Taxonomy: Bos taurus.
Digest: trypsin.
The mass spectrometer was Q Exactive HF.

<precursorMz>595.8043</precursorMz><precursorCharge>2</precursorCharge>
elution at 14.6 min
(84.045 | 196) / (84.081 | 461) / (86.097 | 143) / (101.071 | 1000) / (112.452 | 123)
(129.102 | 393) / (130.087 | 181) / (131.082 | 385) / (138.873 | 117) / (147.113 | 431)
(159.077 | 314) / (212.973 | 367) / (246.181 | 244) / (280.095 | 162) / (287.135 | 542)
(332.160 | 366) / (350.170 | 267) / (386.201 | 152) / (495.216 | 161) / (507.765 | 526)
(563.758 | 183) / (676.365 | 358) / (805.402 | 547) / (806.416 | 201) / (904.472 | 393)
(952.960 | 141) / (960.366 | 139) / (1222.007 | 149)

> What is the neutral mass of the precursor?
M = (m/z − 1.00728) × 2 = 1189.594 Da.

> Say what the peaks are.
147.113  y1+ +K
676.365  y6+
805.402  y7+ +E
904.472  y8+ +V
159.077  b2+ +SA
287.135  b3+ +Q
386.201  b4+ +V
129.102  y1-H2O+
130.087  y1-NH3+
507.765  y9-H2O++
131.082  a2+
84.045  immonium E-H2O
84.081  immonium K-NH3
86.097  immonium L/I
101.071  immonium Q

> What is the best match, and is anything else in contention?
SAQVENSSLQK
Probability: 0.99

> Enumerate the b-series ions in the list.
b2, b3 and b4.

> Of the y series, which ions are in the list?
y1, y6, y7 and y8.

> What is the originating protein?
Thymocyte nuclear protein 1 (THYN1, A0AAA9TG00), residues 33 to 43.